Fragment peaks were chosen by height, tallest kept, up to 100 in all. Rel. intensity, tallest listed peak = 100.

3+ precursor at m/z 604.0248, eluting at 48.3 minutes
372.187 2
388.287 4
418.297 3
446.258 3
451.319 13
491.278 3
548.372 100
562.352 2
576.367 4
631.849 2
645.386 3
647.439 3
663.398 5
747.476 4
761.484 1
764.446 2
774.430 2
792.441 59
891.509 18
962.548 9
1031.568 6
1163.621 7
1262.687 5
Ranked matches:
1. [TMTpro]-LGSTEVASNVPK[TMTpro], 0.99
PTMs: a TMTpro tag on the N-terminus and a TMTpro tag on K12
Formula: C67[13C]14H138N16[15N]4O25
Mass error: +1.8 ppm
Bonds covered: 10 of 11
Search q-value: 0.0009
From protein: YTH domain-containing family protein 2 (YTHDF2, Q9Y5A9)
Location: 194-205
Organism: Homo sapiens
Stretches of unproven order: G2-S3
Marked peaks:
- 451.319: y1
- 548.372: y2
- 647.439: y3
- 761.484: y4
- 418.297: b1
- 562.352: b3
- 663.398: b4
- 792.441: b5
- 891.509: b6
- 962.548: b7
- 1163.621: b9
- 1262.687: b10
- 645.386: b4-H2O
- 774.430: b5-H2O
- 1031.568: b8-H2O
- 764.446: a5
- 372.187: int(VASN)

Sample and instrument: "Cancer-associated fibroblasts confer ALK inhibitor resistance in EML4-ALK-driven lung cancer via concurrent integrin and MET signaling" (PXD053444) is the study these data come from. The sample originates from Homo sapiens. Conditions of this sample: run type: fraction series; extract: whole proteome (no phospho-enrichment); tmt channels: vehicle (DMSO) or ALK inhibitor (AL1), monoculture or coculture with fibroblasts, 4 replicates each; fraction: 16. The peptides result from digestion with trypsin. Instrument used: Q Exactive.